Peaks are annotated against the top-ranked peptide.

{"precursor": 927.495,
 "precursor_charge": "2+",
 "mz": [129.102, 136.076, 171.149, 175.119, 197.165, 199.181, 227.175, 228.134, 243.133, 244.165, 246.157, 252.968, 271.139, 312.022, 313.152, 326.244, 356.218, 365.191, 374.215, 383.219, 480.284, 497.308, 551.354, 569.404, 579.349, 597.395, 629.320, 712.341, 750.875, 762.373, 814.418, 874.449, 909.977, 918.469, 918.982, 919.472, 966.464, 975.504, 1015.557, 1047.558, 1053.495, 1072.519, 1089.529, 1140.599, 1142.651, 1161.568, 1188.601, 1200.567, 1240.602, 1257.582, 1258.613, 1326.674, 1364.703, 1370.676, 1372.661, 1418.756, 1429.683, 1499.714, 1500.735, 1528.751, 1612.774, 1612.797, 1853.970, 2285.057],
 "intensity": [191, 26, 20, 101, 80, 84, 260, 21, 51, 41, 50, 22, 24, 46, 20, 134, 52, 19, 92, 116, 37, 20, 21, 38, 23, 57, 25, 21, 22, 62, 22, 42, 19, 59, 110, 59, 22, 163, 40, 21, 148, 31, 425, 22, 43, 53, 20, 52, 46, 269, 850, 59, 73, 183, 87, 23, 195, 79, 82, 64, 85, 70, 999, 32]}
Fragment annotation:
175.119: y1+
246.157: y2+
383.219: y3+
966.464: y7+
1053.495: y8+
1200.567: y9+
1257.582: y10+
1370.676: y11+
1499.714: y12+
1612.797: y13+
597.395: b5+
569.404: a5+
918.982: parent-NH3++
1853.970: parent+
356.218: int(ILE)
136.076: immonium Y
Candidates:
1. KILELGFSC[Carbamidomethyl]FYIHAR, 0.99
Mods: carbamidomethylation on C9; Formula: C87H132N22O21S; Calculated mass: 1852.9658 Da; Bond coverage: 10 of 14; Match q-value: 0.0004; Protein: RNA helicase (NEMVEDRAFT_v1g167719, A7S8H2); Location: 303-317; Taxon: Nematostella vectensis; Measured neutral mass: 1852.975 Da

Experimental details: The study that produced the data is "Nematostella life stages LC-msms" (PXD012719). The sample was obtained from Nematostella vectensis. The digest was prepared with trypsin. Instrument: Q Exactive. Fragment peaks have been charge-reduced to 1+ wherever their charge could be determined.